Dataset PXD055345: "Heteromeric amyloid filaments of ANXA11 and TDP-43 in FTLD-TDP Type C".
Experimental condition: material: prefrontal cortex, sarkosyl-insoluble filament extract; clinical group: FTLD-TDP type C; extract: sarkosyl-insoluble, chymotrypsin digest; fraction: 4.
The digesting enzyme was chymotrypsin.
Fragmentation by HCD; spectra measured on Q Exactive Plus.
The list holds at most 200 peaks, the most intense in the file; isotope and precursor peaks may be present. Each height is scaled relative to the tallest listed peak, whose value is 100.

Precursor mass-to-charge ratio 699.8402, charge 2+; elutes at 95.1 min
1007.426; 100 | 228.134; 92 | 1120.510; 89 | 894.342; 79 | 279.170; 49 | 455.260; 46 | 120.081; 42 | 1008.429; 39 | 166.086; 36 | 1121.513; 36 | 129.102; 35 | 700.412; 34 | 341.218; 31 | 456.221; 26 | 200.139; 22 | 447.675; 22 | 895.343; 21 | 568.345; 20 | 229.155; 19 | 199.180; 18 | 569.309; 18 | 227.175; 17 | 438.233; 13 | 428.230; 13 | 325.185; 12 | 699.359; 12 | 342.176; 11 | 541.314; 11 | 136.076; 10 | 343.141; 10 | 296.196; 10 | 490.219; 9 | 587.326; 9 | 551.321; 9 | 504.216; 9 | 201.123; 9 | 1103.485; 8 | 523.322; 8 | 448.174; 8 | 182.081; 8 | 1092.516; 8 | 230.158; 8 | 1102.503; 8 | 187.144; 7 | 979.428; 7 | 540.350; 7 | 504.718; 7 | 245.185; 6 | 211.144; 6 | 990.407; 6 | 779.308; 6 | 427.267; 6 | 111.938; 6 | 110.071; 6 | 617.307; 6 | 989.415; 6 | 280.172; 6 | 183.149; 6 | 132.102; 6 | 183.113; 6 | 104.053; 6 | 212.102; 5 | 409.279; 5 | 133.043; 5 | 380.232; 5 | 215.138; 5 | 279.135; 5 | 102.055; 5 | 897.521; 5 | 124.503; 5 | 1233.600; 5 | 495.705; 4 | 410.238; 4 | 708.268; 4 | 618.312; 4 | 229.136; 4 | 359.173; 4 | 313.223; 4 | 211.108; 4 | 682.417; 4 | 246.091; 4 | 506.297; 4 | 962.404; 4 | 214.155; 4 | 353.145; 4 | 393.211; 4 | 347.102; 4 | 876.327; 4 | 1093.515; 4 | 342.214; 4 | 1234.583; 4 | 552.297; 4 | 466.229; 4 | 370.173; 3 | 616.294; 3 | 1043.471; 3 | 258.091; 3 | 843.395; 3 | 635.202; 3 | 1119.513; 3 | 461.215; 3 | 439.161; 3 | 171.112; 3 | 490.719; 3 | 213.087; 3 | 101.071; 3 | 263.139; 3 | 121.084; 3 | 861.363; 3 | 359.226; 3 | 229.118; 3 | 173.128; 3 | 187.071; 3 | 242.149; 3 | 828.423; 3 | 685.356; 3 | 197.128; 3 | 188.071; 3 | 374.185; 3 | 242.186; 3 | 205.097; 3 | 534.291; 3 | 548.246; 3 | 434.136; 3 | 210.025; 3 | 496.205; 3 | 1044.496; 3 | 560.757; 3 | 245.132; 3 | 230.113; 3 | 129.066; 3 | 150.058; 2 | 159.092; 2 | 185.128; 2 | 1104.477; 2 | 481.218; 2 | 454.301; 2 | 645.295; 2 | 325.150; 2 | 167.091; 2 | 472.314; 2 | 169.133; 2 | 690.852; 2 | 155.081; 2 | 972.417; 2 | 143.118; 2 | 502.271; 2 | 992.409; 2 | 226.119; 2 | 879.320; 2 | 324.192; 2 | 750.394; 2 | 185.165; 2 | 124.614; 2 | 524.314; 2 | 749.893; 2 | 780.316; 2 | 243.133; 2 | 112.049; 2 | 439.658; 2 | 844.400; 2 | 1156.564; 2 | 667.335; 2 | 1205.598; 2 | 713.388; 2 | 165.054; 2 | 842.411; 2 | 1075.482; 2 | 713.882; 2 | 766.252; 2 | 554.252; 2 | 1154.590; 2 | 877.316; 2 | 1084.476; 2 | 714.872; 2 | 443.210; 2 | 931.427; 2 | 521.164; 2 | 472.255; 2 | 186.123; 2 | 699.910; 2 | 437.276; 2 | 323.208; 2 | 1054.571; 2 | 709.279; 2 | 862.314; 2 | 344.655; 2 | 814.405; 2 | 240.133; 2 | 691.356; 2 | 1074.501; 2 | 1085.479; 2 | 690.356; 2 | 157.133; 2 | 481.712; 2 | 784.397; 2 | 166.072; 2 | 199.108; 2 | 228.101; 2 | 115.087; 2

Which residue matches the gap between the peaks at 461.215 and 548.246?
It works out to 87.031, which fits serine (S) (residue mass 87.032).

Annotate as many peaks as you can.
{"104.053": "imm(M)", "120.081": "imm(F)", "121.084": "imm(F) M+1", "133.043": "imm(C(cam))", "166.086": "y1", "167.091": "y1 M+1", "187.071": "internal AD", "199.180": "internal IL-CO", "201.123": "internal DI-CO", "227.175": "internal IL", "229.118": "internal DI", "246.091": "internal MN", "279.170": "y2", "280.172": "y2 M+1", "347.102": "internal C(cam)AD", "374.185": "b3", "434.136": "internal SC(cam)AD", "439.161": "b8-NH3++", "439.658": "b8-NH3++ M+1", "443.210": "b4-H2O", "447.675": "b8++", "448.174": "b8++ M+1", "461.215": "b4", "495.705": "b9-NH3++", "496.205": "b9-NH3++ M+1", "504.216": "b9++", "504.718": "b9++ M+1", "548.246": "b5", "560.757": "b10++", "779.308": "b7", "780.316": "b7 M+1", "876.327": "b8-H2O", "877.316": "b8-NH3", "894.342": "b8", "895.343": "b8 M+1", "979.428": "a9", "989.415": "b9-H2O", "990.407": "b9-NH3", "1007.426": "b9", "1008.429": "b9 M+1", "1092.516": "a10", "1093.515": "a10 M+1", "1102.503": "b10-H2O", "1103.485": "b10-NH3", "1120.510": "b10", "1121.513": "b10 M+1", "1205.598": "a11", "1233.600": "b11"}

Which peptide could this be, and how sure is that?
1. KMNSSC(cam)ADILLF: secure

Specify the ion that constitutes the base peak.
At m/z 1007.426: b9, corresponding to the first 9 residues (KMNSSCADI), charge 1+.